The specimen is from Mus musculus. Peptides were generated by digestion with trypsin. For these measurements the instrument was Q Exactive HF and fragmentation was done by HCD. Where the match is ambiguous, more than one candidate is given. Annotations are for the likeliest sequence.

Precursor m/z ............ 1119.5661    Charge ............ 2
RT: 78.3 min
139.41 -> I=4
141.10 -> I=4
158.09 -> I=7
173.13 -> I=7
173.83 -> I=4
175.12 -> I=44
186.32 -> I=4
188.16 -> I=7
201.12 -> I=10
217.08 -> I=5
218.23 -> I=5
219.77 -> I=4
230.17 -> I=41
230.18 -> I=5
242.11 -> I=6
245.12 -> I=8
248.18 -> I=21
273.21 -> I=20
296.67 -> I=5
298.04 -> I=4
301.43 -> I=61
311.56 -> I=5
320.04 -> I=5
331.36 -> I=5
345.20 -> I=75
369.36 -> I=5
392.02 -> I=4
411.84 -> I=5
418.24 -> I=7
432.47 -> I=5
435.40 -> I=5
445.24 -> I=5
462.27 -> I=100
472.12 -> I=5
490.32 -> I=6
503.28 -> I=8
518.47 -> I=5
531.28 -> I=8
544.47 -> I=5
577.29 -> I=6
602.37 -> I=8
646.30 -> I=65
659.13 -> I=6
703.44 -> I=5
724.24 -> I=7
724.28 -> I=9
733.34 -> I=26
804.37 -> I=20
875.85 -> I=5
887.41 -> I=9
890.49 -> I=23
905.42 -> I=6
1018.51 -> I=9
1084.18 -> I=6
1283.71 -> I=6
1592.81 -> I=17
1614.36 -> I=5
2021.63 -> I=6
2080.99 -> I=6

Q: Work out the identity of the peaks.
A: 175.12 (y1), 462.27 (y4), 577.29 (y5), 890.49 (y8), 1592.81 (y15), 345.20 (b1), 531.28 (b2), 646.30 (b3), 733.34 (b4), 804.37 (b5), 905.42 (b6), 1018.51 (b7), 158.09 (y1-NH3), 245.12 (y2-NH3), 445.24 (y4-NH3), 887.41 (b6-H2O), 503.28 (a2), 173.13 (int. LS-CO), 201.12 (int. LS), 217.08 (int. ES), 230.17 (whole tag)

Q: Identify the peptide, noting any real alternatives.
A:
1. (tmt)-DWDSATLSNESLLDTVSR | good

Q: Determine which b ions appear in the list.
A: b1, b2, b3, b4, b5, b6 and b7.

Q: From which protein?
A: HECT-type E3 ubiquitin transferase (Herc1, E9PZP8), residues 1248 to 1265.

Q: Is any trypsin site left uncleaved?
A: Missed cleavages: none.